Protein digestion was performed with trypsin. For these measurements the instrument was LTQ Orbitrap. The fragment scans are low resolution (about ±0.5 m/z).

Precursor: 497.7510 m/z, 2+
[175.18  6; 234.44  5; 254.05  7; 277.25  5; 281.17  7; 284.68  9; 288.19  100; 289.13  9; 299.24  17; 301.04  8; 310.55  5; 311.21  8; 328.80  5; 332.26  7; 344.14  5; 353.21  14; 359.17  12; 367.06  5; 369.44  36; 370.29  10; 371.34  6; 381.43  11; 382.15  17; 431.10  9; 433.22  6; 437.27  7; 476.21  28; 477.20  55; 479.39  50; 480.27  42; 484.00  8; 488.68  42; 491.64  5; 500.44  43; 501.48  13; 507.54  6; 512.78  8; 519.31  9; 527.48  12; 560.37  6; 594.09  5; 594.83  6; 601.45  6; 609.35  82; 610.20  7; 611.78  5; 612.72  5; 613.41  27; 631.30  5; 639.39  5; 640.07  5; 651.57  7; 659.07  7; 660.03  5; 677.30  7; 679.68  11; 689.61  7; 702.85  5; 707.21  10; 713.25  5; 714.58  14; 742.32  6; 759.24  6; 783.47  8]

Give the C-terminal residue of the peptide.
Arginine [R].

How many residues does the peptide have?
The peptide has 8 residues.

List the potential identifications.
S(+79.97)ITLPDLR
Conf.: 95%
Other contenders: n/a

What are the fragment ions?
175.18 y1 | 281.17 b2 | 288.19 y2 | 382.15 b3 | 477.20 b4-H2O | 488.68 precursor-H2O(2+) | 500.44 y4 | 501.48 y4+i | 609.35 b6-H3PO4 | 610.20 b6-H3PO4+i | 613.41 y5 | 707.21 b6 | 714.58 y6

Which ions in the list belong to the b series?
b2, b3 and b6.

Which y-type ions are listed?
y1, y2, y4, y5 and y6.

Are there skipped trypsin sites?
There are none.